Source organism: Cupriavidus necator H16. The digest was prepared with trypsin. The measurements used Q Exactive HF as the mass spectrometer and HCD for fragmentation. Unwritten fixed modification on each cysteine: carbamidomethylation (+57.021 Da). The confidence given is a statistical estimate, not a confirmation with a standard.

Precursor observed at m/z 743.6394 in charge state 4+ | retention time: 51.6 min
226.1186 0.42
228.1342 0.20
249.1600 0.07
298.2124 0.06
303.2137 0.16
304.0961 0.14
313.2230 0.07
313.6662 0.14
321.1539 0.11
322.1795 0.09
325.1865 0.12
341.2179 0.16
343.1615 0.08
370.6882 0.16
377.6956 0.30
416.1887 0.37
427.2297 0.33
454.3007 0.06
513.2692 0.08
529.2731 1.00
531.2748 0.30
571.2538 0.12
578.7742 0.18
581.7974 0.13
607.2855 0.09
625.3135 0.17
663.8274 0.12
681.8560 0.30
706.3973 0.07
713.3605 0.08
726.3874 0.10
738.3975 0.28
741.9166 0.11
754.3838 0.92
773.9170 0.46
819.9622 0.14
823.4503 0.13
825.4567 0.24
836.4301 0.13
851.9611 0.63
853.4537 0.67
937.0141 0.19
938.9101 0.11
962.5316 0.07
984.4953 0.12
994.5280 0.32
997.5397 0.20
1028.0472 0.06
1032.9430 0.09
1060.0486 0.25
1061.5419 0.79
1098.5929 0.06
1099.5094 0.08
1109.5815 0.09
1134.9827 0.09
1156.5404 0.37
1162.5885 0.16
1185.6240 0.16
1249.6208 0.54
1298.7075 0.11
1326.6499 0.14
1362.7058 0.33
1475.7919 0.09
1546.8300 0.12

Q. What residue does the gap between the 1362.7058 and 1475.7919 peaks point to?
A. They sit 113.0861 apart, and that matches leucine or isoleucine (L/I) (residue mass 113.0841).

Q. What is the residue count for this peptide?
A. 28 residues in total.

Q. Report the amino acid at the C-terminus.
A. Lysine (K).

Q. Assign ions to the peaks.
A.
226.1186,int(PQ)
228.1342,int(QV)
298.2124,int(AII)
303.2137,y2
304.0961,int(MN[Deamidated]G)
313.6662,b6^2+
325.1865,int(PQV)
341.2179,int(LGVA)
343.1615,int(N[Deamidated]GLG)
377.6956,b7^2+
416.1887,b4
427.2297,b8^2+
529.2731,b5
531.2748,y9^2+
571.2538,int(PQVMN[Deamidated])
578.7742,b11^2+
581.7974,y10^2+
625.3135,y11^2+
663.8274,b13^2+
681.8560,y12^2+
706.3973,y13-CH4SO^2+
713.3605,b14^2+
726.3874,a7
738.3975,y13^2+
741.9166,y14-CH4SO^2+
754.3838,b7
773.9170,y14^2+
819.9622,y16-CH4SO^2+
823.4503,y15^2+
825.4567,a8
836.4301,y7
851.9611,y16^2+
853.4537,b8
937.0141,y18^2+
962.5316,y19-CH4SO^2+
984.4953,b9
994.5280,y19^2+
997.5397,y9-CH4SO
1028.0472,y20-CH4SO^2+
1060.0486,y20^2+
1061.5419,y9
1098.5929,y10-CH4SO
1109.5815,y21^2+
1156.5404,b11
1162.5885,y10
1185.6240,y11-CH4SO
1249.6208,y11
1298.7075,y12-CH4SO
1326.6499,b13
1362.7058,y12
1475.7919,y13
1546.8300,y14

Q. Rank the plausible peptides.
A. GRSDIPQVMN[Deamidated]GLGVAIISTPQGLM[Oxidation]TDRK (prob. 0.99)

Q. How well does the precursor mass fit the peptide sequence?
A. theoretical_mz=743.6389; error=+0.6 ppm.

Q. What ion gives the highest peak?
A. Identity of m/z 529.2731: b5 - the first 5 residues (GRSDI), charge 1+.

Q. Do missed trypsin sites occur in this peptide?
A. Uncut after R2 and R27; total 2.